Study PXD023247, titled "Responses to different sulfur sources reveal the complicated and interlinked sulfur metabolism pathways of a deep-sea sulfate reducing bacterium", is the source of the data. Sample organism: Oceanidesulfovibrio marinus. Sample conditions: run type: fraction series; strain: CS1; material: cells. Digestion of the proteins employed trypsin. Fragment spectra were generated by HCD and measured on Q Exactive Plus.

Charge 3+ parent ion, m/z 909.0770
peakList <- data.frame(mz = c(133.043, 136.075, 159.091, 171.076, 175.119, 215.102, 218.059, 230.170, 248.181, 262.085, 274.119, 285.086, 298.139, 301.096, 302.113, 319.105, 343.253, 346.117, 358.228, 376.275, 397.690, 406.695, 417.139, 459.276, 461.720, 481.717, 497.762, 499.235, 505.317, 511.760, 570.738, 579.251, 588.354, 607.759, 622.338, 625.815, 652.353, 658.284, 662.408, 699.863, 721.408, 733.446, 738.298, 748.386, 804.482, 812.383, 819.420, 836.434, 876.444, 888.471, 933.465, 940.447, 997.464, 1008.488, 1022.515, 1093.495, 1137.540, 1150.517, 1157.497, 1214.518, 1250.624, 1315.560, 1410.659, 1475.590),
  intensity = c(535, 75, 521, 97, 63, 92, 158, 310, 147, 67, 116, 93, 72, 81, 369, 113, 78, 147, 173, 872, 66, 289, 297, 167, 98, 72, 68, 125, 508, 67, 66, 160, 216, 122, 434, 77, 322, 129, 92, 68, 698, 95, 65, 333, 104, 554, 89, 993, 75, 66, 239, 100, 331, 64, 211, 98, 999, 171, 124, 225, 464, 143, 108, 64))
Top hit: (tmt)-QTYVDWDLC(cam)TGC(cam)GQC(cam)M(ox)EK(tmt)
Conf.: 0.99
Could also be: none
PTMs: a TMT 6/10/11-plex tag on the N-terminus, carbamidomethylation on C9, carbamidomethylation on C12, carbamidomethylation on C15, oxidation on M16 and a TMT 6/10/11-plex tag on K18 | Calculated mass: 2724.2058 Da | Precursor mass error: +1.2 ppm | Source protein: Disulfide reductase (DQK91_21720, A0A6P1ZBR9) | Protein positions: 234-251 | Observed mass: 2724.209 Da | Stretches of unproven order: none
Peak annotations:
b7: 1137.540
b5: 836.434
y1: 376.275
b4: 721.408
y4: 812.383
imm(C(cam)): 133.043
imm(W): 159.091
y2: 505.317
b8: 1250.624
b3: 622.338
internal DW: 302.113
y4-CH4SO: 748.386
y6: 997.464
y3: 652.353
intact tag: 230.170
internal DWD: 417.139
y4(2+): 406.695
y6-CH4SO: 933.465
y8: 1214.518
y3-CH4SO: 588.354
b6: 1022.515
b1: 358.228
y8-CH4SO: 1150.517
b2: 459.276
y7(2+): 579.251
internal GC(cam): 218.059
internal C(cam)GQ: 346.117
y9: 1315.560
y9(2+): 658.284
y6(2+): 499.235
y7: 1157.497
y8(2+): 607.759
internal LC(cam): 274.119
internal C(cam)TG: 319.105
b9: 1410.659
y5: 940.447
y7-CH4SO: 1093.495
y5-H2O(2+): 461.720
internal VD: 215.102
internal C(cam)TG-H2O: 301.096
imm(Y): 136.075
y5-CH4SO: 876.444
internal C(cam)T: 262.085
y4-H2O(2+): 397.690
y7-NH3(2+): 570.738
y10(2+): 738.298
y10: 1475.590